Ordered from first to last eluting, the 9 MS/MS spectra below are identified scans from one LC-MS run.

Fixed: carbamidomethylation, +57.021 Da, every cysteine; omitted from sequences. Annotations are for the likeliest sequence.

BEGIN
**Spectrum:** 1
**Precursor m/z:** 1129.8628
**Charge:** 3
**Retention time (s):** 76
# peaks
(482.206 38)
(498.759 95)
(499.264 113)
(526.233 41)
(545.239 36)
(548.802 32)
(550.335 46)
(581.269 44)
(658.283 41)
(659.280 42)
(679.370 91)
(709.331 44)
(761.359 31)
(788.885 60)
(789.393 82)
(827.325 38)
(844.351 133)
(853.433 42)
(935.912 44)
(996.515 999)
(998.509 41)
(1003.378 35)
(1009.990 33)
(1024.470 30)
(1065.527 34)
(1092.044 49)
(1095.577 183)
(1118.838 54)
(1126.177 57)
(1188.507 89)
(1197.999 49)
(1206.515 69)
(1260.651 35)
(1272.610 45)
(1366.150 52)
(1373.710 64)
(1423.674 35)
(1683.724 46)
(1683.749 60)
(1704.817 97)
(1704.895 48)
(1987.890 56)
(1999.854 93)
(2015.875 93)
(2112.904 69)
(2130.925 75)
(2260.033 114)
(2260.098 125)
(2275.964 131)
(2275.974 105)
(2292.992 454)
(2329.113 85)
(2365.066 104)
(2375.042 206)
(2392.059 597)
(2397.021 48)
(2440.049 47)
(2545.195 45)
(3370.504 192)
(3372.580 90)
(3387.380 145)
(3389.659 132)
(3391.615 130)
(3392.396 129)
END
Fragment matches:
550.335 → y4
679.370 → y5 +E
996.515 → y8 +PGY
498.759 → y8^2
1095.577 → y9 +V
788.885 → y13^2
1704.817 → y14 +Q
1009.990 → y17^2 +SNI
2329.113 → y19 +FY
1272.610 → y21^2 +TN
658.283 → b6
844.351 → b7 +W
1206.515 → b10 +TNF
1683.749 → b14
2015.875 → b17 +QGF
2292.992 → b19 +NY
2392.059 → b20 +V
526.233 → b5-H2O
827.325 → b7-NH3
1188.507 → b10-H2O
2112.904 → b18-NH3
2275.964 → b19-NH3
2375.042 → b20-NH3
1987.890 → a17
482.206 → internal GFNY
499.264 → y8^2 13C
789.393 → y13^2 13C
Interpretation: ETQNANWTNFYSNIQGFNYVPGYEYVLR (confidence 90%)
Chemical formula: C156H215N39O47
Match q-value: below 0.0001
Source protein: DUF4377 domain-containing protein (D1632_09285, A0A3M7LDV6)
Position in protein: 64-91

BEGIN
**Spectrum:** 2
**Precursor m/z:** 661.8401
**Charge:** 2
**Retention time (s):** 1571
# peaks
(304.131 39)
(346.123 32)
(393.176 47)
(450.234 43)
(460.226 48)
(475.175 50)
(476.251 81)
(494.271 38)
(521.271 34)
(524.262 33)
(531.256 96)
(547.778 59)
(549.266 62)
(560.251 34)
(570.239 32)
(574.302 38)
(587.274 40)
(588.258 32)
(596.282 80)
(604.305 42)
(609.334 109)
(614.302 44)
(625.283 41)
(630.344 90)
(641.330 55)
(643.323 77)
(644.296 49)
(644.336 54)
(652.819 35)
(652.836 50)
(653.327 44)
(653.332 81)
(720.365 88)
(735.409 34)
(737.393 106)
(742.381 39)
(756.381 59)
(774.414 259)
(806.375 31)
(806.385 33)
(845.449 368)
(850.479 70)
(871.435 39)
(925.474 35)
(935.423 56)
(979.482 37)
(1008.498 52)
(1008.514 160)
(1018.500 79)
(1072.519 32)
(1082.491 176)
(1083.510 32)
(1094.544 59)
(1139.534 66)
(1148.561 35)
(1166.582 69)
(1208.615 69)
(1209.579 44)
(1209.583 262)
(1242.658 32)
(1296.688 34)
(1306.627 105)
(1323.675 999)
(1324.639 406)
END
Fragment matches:
476.251 → y5
604.305 → y6 +Q
774.414 → y8 +IG
845.449 → y9 +A
1008.514 → y10 +Y
1166.582 → y12 +GT
549.266 → b6
587.274 → y6-NH3
643.323 → y7-H2O
644.296 → y7-NH3
1148.561 → y12-H2O
460.226 → b5-H2O
531.256 → b6-H2O
644.336 → b7-H2O
521.271 → a6
652.836 → p-H2O^2
653.327 → p-NH3^2
393.176 → internal GTYA
Interpretation: GVGTYAIGQGTNGK (confidence 90%)
Chemical formula: C56H91N17O20
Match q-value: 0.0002

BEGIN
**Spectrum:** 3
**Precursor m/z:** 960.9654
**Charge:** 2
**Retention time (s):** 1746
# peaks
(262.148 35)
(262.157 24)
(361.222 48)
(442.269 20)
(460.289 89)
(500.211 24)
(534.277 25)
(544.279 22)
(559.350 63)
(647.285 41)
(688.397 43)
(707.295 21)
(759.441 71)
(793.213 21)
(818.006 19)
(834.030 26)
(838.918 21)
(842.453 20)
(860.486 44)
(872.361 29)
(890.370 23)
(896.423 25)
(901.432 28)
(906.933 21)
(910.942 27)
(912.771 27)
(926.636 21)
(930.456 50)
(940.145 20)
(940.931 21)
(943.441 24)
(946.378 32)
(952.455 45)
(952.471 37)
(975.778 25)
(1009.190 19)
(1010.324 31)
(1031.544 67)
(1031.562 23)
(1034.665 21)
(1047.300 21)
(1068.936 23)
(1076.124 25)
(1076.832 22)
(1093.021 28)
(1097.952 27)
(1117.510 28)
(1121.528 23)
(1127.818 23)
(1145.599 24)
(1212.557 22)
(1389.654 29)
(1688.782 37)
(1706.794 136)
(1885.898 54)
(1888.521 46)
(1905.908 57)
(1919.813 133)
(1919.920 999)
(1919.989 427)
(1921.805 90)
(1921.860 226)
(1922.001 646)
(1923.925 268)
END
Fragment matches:
262.148 → y2 +SR
361.222 → y3 +V
460.289 → y4 +V
559.350 → y5 +V
688.397 → y6 +E
759.441 → y7 +A
860.486 → y8 +T
1031.544 → y10 +GN
1145.599 → y11 +N
1389.654 → y13 +DE
1706.794 → y16 +TSE
647.285 → b6
890.370 → b8 +EN
442.269 → y4-H2O
1688.782 → y16-H2O
901.432 → y17-H2O^2
872.361 → b8-H2O
952.455 → p-NH3^2
Interpretation: TITSEDENGNTAEVVVSR (confidence 99%)
Chemical formula: C77H129N23O34
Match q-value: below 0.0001
Source protein: DNA-directed RNA polymerase subunit beta' (rpoC, A0A3M7L5P4)
Position in protein: 972-989

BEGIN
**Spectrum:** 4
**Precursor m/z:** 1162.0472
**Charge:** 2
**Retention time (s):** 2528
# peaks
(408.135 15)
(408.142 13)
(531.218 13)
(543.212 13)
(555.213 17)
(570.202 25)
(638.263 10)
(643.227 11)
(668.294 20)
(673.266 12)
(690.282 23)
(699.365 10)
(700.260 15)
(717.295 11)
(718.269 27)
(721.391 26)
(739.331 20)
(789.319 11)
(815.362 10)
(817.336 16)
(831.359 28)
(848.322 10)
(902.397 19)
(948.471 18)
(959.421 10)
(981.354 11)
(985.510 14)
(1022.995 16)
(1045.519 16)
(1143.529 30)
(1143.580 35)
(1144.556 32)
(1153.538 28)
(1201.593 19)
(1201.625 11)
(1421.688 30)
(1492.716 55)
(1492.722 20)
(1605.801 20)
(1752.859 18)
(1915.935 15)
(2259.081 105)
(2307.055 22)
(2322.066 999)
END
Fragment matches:
721.391 → y7
1201.593 → y12
1421.688 → y14 +GY
1492.722 → y15 +A
1605.801 → y16 +L
1752.859 → y17 +F
1915.935 → y18 +Y
1022.995 → y19^2 +E
408.142 → b3 +YDE
718.269 → b5 +YF
831.359 → b6 +L
902.397 → b7 +A
959.421 → b8 +G
700.260 → b5-H2O
690.282 → a5
1153.538 → p-NH3^2
Interpretation: YDEYFLAGYSQGAHAAM[Oxidation]ATLK (confidence 90%)
Chemical formula: C105H151N25O33S
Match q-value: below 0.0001

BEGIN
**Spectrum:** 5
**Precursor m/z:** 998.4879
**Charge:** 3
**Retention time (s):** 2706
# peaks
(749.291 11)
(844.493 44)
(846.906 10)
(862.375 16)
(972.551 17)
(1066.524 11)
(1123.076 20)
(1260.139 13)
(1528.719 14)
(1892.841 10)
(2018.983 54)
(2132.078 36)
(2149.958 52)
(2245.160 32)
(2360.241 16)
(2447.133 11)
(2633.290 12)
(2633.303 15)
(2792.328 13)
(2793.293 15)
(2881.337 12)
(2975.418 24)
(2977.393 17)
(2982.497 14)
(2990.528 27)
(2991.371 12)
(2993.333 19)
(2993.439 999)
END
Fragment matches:
844.493 → y8
972.551 → y9 +Q
2018.983 → y18
2132.078 → y19 +I
1066.524 → y19^2
2245.160 → y20 +L
1123.076 → y20^2
2633.290 → y23 +DCI
2793.293 → y24 +C
749.291 → b6
862.375 → b7 +L
1528.719 → b13
1892.841 → b16 +YSN
2149.958 → b18 +EQ
2447.133 → b21 +PTV
2993.439 → p
Interpretation: LSCDCILISDTHIYSNEQPTVTTGLR (confidence 90%)
Chemical formula: C126H205N35O45S2
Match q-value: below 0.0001
Source protein: Dipeptidase (D1632_11860, A0A3M7L6U5)
Position in protein: 176-201

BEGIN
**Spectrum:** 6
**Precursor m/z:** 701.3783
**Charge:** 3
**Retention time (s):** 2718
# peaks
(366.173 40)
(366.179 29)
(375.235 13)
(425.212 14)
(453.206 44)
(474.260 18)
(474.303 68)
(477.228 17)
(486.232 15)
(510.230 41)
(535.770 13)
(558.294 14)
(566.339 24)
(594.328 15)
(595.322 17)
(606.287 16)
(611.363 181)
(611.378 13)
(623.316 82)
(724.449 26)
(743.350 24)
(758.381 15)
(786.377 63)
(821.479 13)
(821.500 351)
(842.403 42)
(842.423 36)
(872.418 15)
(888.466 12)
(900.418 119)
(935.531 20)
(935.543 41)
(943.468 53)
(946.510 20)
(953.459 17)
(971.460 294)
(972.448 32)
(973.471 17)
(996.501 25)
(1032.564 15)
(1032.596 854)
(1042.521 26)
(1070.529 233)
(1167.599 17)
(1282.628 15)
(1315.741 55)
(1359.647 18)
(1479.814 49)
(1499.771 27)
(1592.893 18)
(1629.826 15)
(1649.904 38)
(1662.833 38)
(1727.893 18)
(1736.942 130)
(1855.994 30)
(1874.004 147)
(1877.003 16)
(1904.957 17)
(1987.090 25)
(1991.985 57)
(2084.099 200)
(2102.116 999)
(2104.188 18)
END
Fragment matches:
375.235 → y3 +LSR
474.303 → y4 +V
611.363 → y5 +H
724.449 → y6 +I
821.500 → y7 +P
935.543 → y8 +N
1032.596 → y9 +P
566.339 → y10^2 +V
1479.814 → y14
1592.893 → y15 +L
1649.904 → y16 +G
1736.942 → y17 +S
1874.004 → y18 +H
1987.090 → y19 +L
366.179 → b3 +DLH
453.206 → b4 +S
510.230 → b5 +G
623.316 → b6 +L
786.377 → b7 +Y
900.418 → b9 +GG
971.460 → b10 +A
486.232 → b10^2
1070.529 → b11 +V
535.770 → b11^2
1727.893 → b17
594.328 → y5-NH3
1855.994 → y18-H2O
953.459 → b10-H2O
477.228 → b10-H2O^2
425.212 → a4
595.322 → a6
758.381 → a7
943.468 → a10
2102.116 → p
Interpretation: DLHSGLYGGAVPNPIHVLSR (confidence 99%)
Chemical formula: C94H148N28O27
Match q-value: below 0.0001
Another precursor seems to contribute: ISELYDFIHPNASATATVR [z=3] - y14 1499.771, y15 1662.833, y17 1904.957, y18 1991.985

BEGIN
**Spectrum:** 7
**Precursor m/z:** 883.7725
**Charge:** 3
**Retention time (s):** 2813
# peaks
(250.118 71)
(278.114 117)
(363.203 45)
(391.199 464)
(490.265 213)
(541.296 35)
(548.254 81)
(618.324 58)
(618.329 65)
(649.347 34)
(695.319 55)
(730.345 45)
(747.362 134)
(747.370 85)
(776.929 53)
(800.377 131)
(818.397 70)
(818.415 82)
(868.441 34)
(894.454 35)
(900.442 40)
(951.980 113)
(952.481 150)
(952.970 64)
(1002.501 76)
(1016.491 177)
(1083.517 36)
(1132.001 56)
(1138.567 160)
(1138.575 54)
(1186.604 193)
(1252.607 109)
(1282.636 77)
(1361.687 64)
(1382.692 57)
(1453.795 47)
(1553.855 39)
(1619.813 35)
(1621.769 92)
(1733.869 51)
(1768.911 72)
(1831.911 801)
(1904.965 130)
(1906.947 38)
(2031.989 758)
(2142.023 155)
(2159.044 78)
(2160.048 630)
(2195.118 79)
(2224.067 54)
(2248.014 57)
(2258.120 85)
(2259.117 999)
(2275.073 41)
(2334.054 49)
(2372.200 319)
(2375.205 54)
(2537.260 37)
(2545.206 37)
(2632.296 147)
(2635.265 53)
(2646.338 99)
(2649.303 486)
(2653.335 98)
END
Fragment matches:
548.254 → y4
695.319 → y5 +F
894.454 → y7 +AK
1361.687 → y11
1621.769 → y13 +ME
1831.911 → y15 +PI
951.980 → y16^2 +A
2031.989 → y17 +E
1016.491 → y17^2
2160.048 → y18 +Q
2259.117 → y19 +V
2372.200 → y20 +I
1186.604 → y20^2
278.114 → b2 +NY
391.199 → b3 +I
490.265 → b4 +V
618.324 → b5 +Q
747.370 → b6 +E
818.397 → b7 +A
2142.023 → y18-H2O
2195.118 → y19-CH4SO
730.345 → b6-NH3
250.118 → a2
363.203 → a3
2649.303 → p
952.481 → y16^2 13C
Interpretation: NYIVQEAPIMEPELQAKFPEM[Oxidation]R (confidence 99%)
Chemical formula: C118H185N29O36S2
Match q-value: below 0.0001

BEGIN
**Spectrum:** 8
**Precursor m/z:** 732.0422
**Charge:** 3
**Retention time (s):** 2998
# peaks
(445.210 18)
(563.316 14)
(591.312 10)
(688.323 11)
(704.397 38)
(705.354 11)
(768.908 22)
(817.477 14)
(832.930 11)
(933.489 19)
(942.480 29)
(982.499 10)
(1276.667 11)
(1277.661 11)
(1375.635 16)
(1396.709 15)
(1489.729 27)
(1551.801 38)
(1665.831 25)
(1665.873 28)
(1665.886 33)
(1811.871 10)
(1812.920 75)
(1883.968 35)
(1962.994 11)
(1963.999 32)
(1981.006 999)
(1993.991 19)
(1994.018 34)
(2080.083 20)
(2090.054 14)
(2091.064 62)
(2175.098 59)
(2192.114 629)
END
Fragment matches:
563.316 → y5
1276.667 → y11
768.908 → y13^2 +FL
1665.831 → y14 +E
1812.920 → y15 +F
1883.968 → y16 +A
942.480 → y16^2
1981.006 → y17 +P
2080.083 → y18 +V
933.489 → y16-H2O^2
1962.994 → y17-H2O
1963.999 → y17-NH3
982.499 → y17-NH3^2
445.210 → internal PAFE
1277.661 → y11 13C
Interpretation: NVPAFEFLNLENDKISTSR (confidence 90%)
Chemical formula: C97H152N26O32
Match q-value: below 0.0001
Source protein: Methionine--tRNA ligase (metG, A0A3M7LAG3)
Position in protein: 320-338

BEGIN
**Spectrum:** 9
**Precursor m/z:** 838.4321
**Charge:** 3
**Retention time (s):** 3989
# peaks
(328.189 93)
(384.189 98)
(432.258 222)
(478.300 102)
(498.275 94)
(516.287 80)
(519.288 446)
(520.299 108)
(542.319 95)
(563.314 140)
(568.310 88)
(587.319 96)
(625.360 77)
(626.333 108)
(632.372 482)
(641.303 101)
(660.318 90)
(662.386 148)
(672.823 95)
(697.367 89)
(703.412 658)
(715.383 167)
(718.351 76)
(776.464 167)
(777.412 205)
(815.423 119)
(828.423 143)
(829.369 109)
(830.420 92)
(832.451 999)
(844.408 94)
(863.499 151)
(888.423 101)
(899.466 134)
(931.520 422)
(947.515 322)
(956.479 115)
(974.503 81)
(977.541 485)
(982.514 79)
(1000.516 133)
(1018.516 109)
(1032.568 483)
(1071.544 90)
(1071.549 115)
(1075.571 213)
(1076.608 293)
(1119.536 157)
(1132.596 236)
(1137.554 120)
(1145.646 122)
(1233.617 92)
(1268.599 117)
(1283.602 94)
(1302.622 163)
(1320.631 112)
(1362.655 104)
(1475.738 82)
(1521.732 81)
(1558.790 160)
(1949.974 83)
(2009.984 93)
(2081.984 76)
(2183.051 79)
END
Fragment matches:
563.314 → y5
662.386 → y6 +V
777.412 → y7 +D
947.515 → y9 +GL
1075.571 → y11 +GA
1132.596 → y12 +G
974.503 → b10
1137.554 → b11 +Y
1268.599 → b12 +M
956.479 → b10-H2O
1119.536 → b11-H2O
Interpretation: LGVTNPGTAYYMLGGAGLDVTSVTR (confidence 90%)
Chemical formula: C110H177N29O36S
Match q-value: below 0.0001
Source protein: T9SS C-terminal target domain-containing protein (D1632_04700, A0A3M7LCL1)
Position in protein: 196-220
Another precursor seems to contribute: VDILTTETMTNTLVNSAQVFAIK [z=3] - b3 328.189, y4 478.300, b5 542.319, y7 776.464, y8 863.499, y9 977.541, y10 1076.608, b12 1320.631

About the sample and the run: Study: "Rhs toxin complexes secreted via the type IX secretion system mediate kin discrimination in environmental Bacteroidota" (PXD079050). Species of origin: Chryseobacterium nematophagum. The study asks how Rhs toxin complexes (RtnA, RtnB, RtnC) of Chryseobacterium nematophagum are secreted and whether secretion depends on the type IX secretion system. Culture supernatant proteins (secretomes) from wild type and a T9SS mutant were compared by label-free proteomics, three replicates each. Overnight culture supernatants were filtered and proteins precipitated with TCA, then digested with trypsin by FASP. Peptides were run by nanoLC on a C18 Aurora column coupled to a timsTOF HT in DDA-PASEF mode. Sample details: material: culture supernatant (secreted proteins); genotype: wild type; time: overnight culture; extract: TCA precipitation. Digestion protease: trypsin. Run on timsTOF HT.